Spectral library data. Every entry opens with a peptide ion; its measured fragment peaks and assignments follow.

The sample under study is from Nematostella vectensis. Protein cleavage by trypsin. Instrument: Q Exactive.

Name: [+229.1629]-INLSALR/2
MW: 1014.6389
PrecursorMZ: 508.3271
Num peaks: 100
100.103 2
102.055 2
110.071 8
112.087 11 immonium R-17
113.071 1
114.102 1
115.086 6
116.070 10
120.081 5
132.069 2
133.097 1
136.075 3
156.076 2
156.113 9
158.092 21 y1-17
175.118 100 y1
176.159 9
185.102 2
185.128 4 int(AL)
188.159 8
200.139 2 int(NL-28)
228.133 6 int(NL)
229.166 2
230.169 64 cleaved tag
247.196 2
254.149 2
257.149 2
257.171 1
271.175 15 y2-17
274.186 22
282.144 2
288.202 4 y2
297.154 2 int(NLS-18)
299.171 2
311.198 1
311.691 3
315.165 1 int(NLS)
315.258 17 a1
320.203 17
329.210 2
333.214 4
341.725 2
342.212 4 y3-17
343.253 23 b1
355.722 4
359.240 3 y3
361.209 15
368.192 4
371.298 1
376.275 4
383.236 3
385.257 2
429.245 2 y4-17
429.301 1 a2
434.270 4
434.770 11
446.270 7 y4
454.266 1
457.296 21 b2
480.282 4
484.782 2
493.320 4
529.334 3
542.331 1 y5-17
542.387 7 a3
545.331 2
559.353 6 y5
570.378 18 b3
629.419 3 a4
630.467 3
639.399 15 b4-18
656.368 5 y6-17
657.411 34 b4
673.396 23 y6
682.442 2
700.452 10 a5
702.452 12
710.438 14 b5-18
711.417 2 b5-17
720.463 1
728.447 53 b5
731.403 2
741.413 2
742.414 7
746.459 1
771.396 2
786.482 13
798.490 1
813.536 5
822.477 1
828.504 2
839.509 1
840.499 9
841.544 9
857.519 43
858.516 100
859.480 6
859.542 3
886.517 1
997.633 13
Assignment confidence: 0.99

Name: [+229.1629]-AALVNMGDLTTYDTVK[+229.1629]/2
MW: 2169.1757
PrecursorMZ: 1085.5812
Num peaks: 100
104.052 7 immonium M
110.070 9
120.079 12
133.041 5
136.074 15 immonium Y
138.053 7
140.045 25
155.079 9
158.134 6
164.045 4
168.064 10
171.074 8
175.117 7
176.157 15
186.073 4
188.157 10
204.084 5
223.105 8
229.098 4
229.164 5
230.167 100 cleaved tag
248.178 8
251.117 4
266.075 5
267.142 4
273.209 12 a1
279.113 5
284.087 6
286.118 6
297.104 5
301.203 17 b1
303.144 6
307.102 7
315.255 5
325.112 4
338.178 4
343.249 9
345.193 14
351.196 5
355.190 7
360.166 7
369.206 6
372.218 4
372.240 35 b2
376.271 46 y1
433.292 18
442.317 5
443.184 6
457.329 9 a3
473.322 6
475.337 12 y2
485.323 33 b3
512.295 4
529.347 5
548.318 4
569.317 4
576.384 20 y3
584.389 19 b4
588.255 7
646.871 5
647.375 11
652.859 4
666.406 36
691.410 5 y4
698.431 15 b5
712.394 4
722.348 5
734.902 9
779.487 31
829.473 12 b6
878.556 11
961.474 6
990.543 5
993.579 15
1001.513 10 b8
1047.560 5
1054.071 17
1056.564 6 y7
1077.073 4 parent-17^2
1079.628 4
1107.625 14
1114.587 7
1132.648 6
1160.650 15
1169.636 5 y8
1176.645 7
1193.671 9
1203.649 4
1221.651 5
1221.663 46
1275.711 4
1320.730 28
1330.637 4
1341.678 4
1398.814 21
1473.724 4
1587.760 8
1595.771 4
2014.038 11
2105.121 4
Assignment confidence: 0.90

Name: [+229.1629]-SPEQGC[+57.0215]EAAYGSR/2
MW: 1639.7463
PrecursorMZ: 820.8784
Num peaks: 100
101.071 3 immonium Q
102.055 3 immonium E
112.087 6 immonium R-17
115.086 3
116.070 2
133.043 3 immonium C(cam)
136.075 15 immonium Y
140.046 5
157.108 2 y1-18
158.092 11 y1-17
158.135 2
175.118 28 y1
175.156 3
176.159 21
188.159 10
199.070 3
199.107 6 int(PE-28)
218.058 2 int(GC[+57.0215])
221.091 3 int(YG)
227.102 7 int(PE)
230.169 79 cleaved tag
245.123 6 y2-17
262.149 2 y2
273.211 2
284.134 3
287.190 6
289.206 42 a1
299.190 2
302.144 11 y3-17
307.104 2
316.197 2
317.201 80 b1
319.171 10 y3
329.090 2 int(GC[+57.0215]E-18)
336.179 3
347.101 2 int(GC[+57.0215]E)
355.159 6 int(PEQ)
364.691 4
373.204 6
384.242 2
399.202 4
412.181 2 int(PEQG)
418.138 2 int(GC[+57.0215]EA)
444.707 3
463.722 5
465.207 8 y4-17
482.234 8 y4
509.227 7
515.301 6 a3
529.169 2
536.244 2 y5-17
543.295 18 b3
544.746 4
553.271 8 y5
572.211 2 int(PEQGC[+57.0215])
624.307 25 y6
643.358 4 a4
671.353 13 b4
701.252 3 int(PEQGC[+57.0215]E)
728.374 9 b5
753.349 6 y7
772.289 3
775.372 5
796.866 5
799.867 4
805.871 8
843.327 3
860.408 3 a6
888.404 7 b6
913.378 6 y8
970.401 23 y9
989.451 5 a7
1006.391 2
1017.447 18 b7
1060.492 3 a8
1080.445 4 y10-18
1081.432 9 y10-17
1088.484 16 b8
1098.458 23 y10
1131.526 3 a9
1141.510 2 b9-18
1159.519 20 b9
1209.491 3 y11-18
1227.501 9 y11
1233.544 2
1294.586 2 a10
1306.541 3 y12-18
1322.582 6 b10
1324.552 100 y12
1379.607 3 b11
1393.580 3
1411.584 23
1447.582 4
1453.621 2
1464.606 2
1465.599 12
1482.620 33
1483.618 84
1593.783 3
1622.735 19
Assignment confidence: 0.99

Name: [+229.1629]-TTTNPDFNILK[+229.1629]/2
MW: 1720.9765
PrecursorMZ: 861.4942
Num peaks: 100
100.103 4
101.071 2
110.071 9
120.081 10 immonium F
133.042 2
136.075 5
138.054 4
140.046 26
150.054 3
158.136 6
164.046 4
168.065 5
175.118 8
176.159 23
182.057 2
188.159 10
204.086 3
213.086 5 int(PD)
219.146 2
229.166 3
230.169 100 cleaved tag
248.180 7
266.077 5
284.088 4
287.191 5
289.093 3
303.222 8 a1
307.104 8
313.242 2
315.259 3
325.113 3
331.216 27 b1
343.253 6
355.193 2
359.212 6
359.247 2 y1-17
369.208 3
375.272 2
376.274 61 y1
388.237 4
404.269 4 a2
414.253 3 b2-18
432.264 16 b2
433.294 2
473.327 2
474.196 6 int(NPDF)
489.286 5
489.358 34 y2
505.317 5 a3
515.299 4 b3-18
519.286 2
531.295 3
533.311 19 b3
587.278 4 int(PDFNI)
602.442 12 y3
603.326 6
619.360 14 a4
629.344 7 b4-18
647.353 50 b4
716.484 12 y4
744.406 5 b5
758.400 4
797.416 3
815.402 2
829.442 5
839.481 11
852.493 8 parent-18^2
852.979 19 parent-17^2
859.433 30 b6
863.552 30 y5
871.479 2
918.503 6
978.587 4 y6
1006.499 7 b7
1057.613 2 y7-18
1075.631 44 y7
1092.547 4 a8
1103.503 3
1120.542 24 b8
1172.637 3 y8-17
1189.679 8 y8
1205.634 5 a9
1212.614 3
1233.625 11 b9
1290.724 7 y9
1346.712 11 b10
1347.685 2
1364.708 3
1368.752 4
1391.771 7 y10
1492.826 6
1520.804 2
1528.799 3
1546.843 6
1547.823 5
1563.829 9
1564.859 41
1565.823 2
1659.937 2
1685.948 3
Assignment confidence: 0.99

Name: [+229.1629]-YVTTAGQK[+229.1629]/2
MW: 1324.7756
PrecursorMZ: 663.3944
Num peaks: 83
100.921 1
102.055 2
110.071 3
111.665 2
112.050 2
112.087 2
113.193 2
132.141 2
136.062 2
136.075 2 immonium Y
138.054 2
140.046 14
144.065 1
148.711 1
150.054 2
158.136 6
162.776 1
168.065 3
175.118 2
176.159 16
186.075 3
188.159 12
218.149 2
222.749 1
229.166 2
230.169 100 cleaved tag
245.351 2
248.179 8
273.211 3
301.206 4
307.103 2
313.243 2
325.116 2
330.269 2
331.088 2
351.199 2
365.237 15 a1
376.252 3
376.275 24 y1
388.239 3
393.232 34 b1
433.296 2
464.306 7 a2
464.336 2
475.263 3
477.323 2
487.308 2 y2-17
490.318 2
492.300 18 b2
504.333 5 y2
535.306 2
549.318 2
561.354 17 y3
593.347 8 b3
599.820 3
632.393 7 y4
641.380 3
641.884 8
642.347 4
676.383 2 b4-18
691.395 3
694.399 7 b4
733.436 10 y5
748.421 3
765.431 3 b5
822.454 3 b6
830.667 2
834.486 15 y6
884.587 2
933.554 7 y7
934.555 15
939.505 4
951.511 3
969.523 3
1096.620 3
1097.619 12
1151.638 6
1155.520 2
1168.653 31
1169.655 69
1170.634 2
1203.432 2
1308.773 7
Assignment confidence: 0.99

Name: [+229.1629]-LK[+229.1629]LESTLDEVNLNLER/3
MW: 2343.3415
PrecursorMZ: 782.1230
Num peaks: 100
102.055 7 immonium E
110.071 17
112.087 7 immonium R-17
115.086 3
116.070 5
120.080 8
136.075 6
140.047 4
157.108 3 y1-18
158.135 8
175.118 85 y1
176.159 15
183.112 4
185.070 4
187.143 3
188.159 7
200.139 7 int(NL-28)
228.134 12 int(NL)
230.169 76 cleaved tag
243.133 4 int(LE)
245.076 5 int(DE)
248.180 6
269.124 6
287.133 5 y2-17
304.160 6 y2
315.258 11 a1
325.150 3
343.253 20 b1
345.196 12
376.275 12
400.217 4 y3-17
417.244 8 y3
449.827 3
489.359 4
514.259 7 y4-17
531.288 9 y4
542.385 4
542.860 3
644.370 10 y5
656.463 6
672.514 7 a2
679.416 3
700.509 24 b2
741.385 4 y6-17
750.376 4
758.412 25 y6
767.447 3
776.114 13 parent-18^3
780.473 4
785.510 6
785.599 13 a3
813.594 18 b3
837.497 3
857.480 24 y7
914.641 19 a4
942.635 66 b4
968.508 6 y8-18
986.522 36 y8
1001.677 7 a5
1029.666 32 b5
1086.684 10
1093.610 28
1101.549 35 y9
1102.719 24 a6
1112.702 12 b6-18
1130.714 35 b6
1200.694 3
1201.698 11
1214.631 12 y10
1215.803 8 a7
1220.572 13
1225.785 6 b7-18
1243.798 15 b7
1315.678 8 y11
1330.737 3
1340.818 4 b8-18
1358.823 94 b8
1402.714 15 y12
1405.827 3
1407.624 4
1459.871 11 a9
1487.866 69 b9
1531.752 8 y13
1586.933 22 b10
1644.835 7 y14
1655.949 3
1700.977 28 b11
1814.061 5 b12
1884.078 3
1928.102 4 b13
2002.094 11 y15
2028.076 3
2032.073 3
2115.179 7
2143.188 4
2169.206 10
2187.215 100
2301.323 6
2309.323 5
2327.331 29
Assignment confidence: 0.99